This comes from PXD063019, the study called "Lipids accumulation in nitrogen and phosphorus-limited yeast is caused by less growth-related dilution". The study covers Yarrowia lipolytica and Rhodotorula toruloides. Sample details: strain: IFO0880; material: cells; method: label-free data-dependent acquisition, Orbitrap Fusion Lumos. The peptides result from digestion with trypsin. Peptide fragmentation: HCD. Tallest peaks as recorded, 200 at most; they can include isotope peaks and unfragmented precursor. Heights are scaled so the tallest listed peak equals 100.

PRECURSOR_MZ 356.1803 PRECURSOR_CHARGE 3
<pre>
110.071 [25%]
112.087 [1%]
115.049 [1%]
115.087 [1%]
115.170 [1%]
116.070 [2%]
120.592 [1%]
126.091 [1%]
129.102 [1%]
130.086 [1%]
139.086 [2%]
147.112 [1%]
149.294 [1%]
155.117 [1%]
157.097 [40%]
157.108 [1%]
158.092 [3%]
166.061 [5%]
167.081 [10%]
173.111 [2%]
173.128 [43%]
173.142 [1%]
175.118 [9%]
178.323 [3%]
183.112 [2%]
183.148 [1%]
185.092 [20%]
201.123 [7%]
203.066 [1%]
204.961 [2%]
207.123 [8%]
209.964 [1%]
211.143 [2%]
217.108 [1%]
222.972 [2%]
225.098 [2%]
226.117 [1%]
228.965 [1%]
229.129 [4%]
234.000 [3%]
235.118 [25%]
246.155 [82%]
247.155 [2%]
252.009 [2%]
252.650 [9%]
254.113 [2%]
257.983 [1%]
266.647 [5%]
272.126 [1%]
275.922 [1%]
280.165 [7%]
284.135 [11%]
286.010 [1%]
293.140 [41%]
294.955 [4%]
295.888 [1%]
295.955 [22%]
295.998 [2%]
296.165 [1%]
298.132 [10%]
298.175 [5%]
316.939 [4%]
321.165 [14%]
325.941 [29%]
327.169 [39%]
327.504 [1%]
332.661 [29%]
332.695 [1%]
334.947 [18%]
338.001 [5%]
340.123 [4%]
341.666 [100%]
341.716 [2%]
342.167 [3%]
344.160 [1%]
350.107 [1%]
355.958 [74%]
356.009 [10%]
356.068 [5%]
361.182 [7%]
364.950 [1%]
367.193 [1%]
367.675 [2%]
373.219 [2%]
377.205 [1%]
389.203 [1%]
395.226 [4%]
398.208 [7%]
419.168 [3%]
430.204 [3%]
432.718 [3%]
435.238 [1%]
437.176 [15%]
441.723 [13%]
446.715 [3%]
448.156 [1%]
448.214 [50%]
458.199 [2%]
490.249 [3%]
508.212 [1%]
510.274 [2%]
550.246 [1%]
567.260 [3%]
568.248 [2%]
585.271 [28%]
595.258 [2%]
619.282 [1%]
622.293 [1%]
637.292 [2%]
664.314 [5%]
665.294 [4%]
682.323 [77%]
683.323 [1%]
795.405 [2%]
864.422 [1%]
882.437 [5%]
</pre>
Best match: SPSLPHSDAR, high, 99%
Error: -1.2 ppm | Matched intensity: 73% | Backbone bonds with an ion: 9 of 9 | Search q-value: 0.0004 | Residues the ladder does not order: none
Matched peaks:
  110.07 imm H
  112.09 imm R-NH3
  157.10 a2
  157.11 y1-H2O
  158.09 y1-NH3
  167.08 b2-H2O
  173.13 int SL-CO
  175.12 y1
  183.11 int SL-H2O
  183.15 int LP-CO
  185.09 b2
  201.12 int SL
  203.07 int SD
  207.12 int PH-CO
  211.14 int LP
  225.10 int HS
  229.13 y2-NH3
  235.12 int PH
  246.16 y2
  254.11 b3-H2O
  272.13 b3
  280.17 int PSL-H2O
  284.14 y5-H2O^2+
  293.14 y5^2+
  298.18 int PSL
  327.17 y9^3+
  327.50 y9^3+ isotope
  332.66 y6-H2O^2+
  340.12 int HSD
  341.67 y6^2+
  342.17 y6^2+ isotope
  361.18 y3
  367.19 b4-H2O
  389.20 y7-H2O^2+
  395.23 int PSLP
  398.21 y7^2+
  430.20 y4-H2O
  432.72 y8-H2O^2+
  437.18 int PHSD
  441.72 y8^2+
  446.72 b9^2+
  448.21 y4
  490.25 y9^2+
  508.21 int PHSDA
  567.26 y5-H2O
  568.25 y5-NH3
  585.27 y5
  664.31 y6-H2O
  665.29 y6-NH3
  682.32 y6
  683.32 y6 isotope
  795.41 y7
  864.42 y8-H2O
  882.44 y8